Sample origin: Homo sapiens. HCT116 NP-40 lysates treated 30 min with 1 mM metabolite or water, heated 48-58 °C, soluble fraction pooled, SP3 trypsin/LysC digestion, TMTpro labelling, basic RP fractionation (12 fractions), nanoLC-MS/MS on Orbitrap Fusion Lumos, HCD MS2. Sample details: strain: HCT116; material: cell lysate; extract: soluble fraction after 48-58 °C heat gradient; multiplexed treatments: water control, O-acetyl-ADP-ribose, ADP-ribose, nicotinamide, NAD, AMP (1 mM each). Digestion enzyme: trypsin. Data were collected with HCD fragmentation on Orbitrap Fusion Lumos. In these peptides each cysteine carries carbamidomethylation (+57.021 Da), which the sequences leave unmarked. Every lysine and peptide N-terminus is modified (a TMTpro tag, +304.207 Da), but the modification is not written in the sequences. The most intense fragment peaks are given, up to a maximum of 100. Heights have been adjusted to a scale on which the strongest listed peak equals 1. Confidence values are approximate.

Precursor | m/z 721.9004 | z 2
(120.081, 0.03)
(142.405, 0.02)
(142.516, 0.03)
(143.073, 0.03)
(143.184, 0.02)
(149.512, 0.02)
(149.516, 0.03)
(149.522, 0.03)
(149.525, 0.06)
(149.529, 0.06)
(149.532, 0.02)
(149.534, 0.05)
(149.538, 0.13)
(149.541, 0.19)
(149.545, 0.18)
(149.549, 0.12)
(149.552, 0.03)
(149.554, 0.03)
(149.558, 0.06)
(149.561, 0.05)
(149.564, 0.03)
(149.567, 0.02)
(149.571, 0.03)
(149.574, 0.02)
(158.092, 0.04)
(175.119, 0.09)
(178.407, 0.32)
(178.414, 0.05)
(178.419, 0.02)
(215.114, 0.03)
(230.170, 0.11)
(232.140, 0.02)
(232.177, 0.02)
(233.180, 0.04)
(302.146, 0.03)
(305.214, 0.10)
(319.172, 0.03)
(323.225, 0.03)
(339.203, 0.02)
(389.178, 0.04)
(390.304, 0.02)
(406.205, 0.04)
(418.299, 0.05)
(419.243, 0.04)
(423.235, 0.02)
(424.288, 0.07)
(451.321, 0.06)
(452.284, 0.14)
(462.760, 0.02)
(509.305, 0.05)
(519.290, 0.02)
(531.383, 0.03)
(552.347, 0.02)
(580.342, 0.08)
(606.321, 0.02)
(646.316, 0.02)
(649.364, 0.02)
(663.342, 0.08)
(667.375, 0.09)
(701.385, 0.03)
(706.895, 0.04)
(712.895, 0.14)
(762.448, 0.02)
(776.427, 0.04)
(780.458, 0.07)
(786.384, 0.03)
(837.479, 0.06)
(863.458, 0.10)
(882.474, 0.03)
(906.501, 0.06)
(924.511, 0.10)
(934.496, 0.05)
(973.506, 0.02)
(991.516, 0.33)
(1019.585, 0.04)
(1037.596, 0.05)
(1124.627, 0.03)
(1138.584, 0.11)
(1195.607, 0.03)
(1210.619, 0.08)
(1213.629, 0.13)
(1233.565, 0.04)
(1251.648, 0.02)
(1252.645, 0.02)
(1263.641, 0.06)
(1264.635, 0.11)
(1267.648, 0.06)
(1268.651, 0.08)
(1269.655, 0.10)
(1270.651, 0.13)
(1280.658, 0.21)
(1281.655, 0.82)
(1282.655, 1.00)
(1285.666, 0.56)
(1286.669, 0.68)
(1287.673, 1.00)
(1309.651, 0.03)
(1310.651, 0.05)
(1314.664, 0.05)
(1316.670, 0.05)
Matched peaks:
  175.12 y1 +R
  232.14 y2 +G
  319.17 y3 +S
  406.21 y4 +S
  519.29 y5 +L
  606.32 y6 +S
  663.34 y7 +G
  776.43 y8 +L
  863.46 y9 +S
  934.50 y10 +A
  991.52 y11 +G
  452.28 b1 +F
  509.31 b2 +G
  580.34 b3 +A
  667.38 b4 +S
  780.46 b5 +L
  837.48 b6 +G
  924.51 b7 +S
  1037.60 b8 +L
  1124.63 b9 +S
  158.09 y1-NH3
  215.11 y2-NH3
  302.15 y3-NH3
  389.18 y4-NH3
  646.32 y7-NH3
  973.51 y11-H2O
  649.36 b4-H2O
  762.45 b5-H2O
  906.50 b7-H2O
  1019.59 b8-H2O
  424.29 a1
  552.35 a3
  712.90 precursor-H2O²⁺
  120.08 immonium F
  305.21 cleaved tag
Putative peptide: FGASLGSLSSGR
Match confidence: confident, 99%
Monoisotopic mass: 1441.7850 Da; Mass error: +0.9 ppm; Explained intensity: 22%; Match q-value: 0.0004; Taxon: Homo sapiens; Measured neutral mass: 1441.786 Da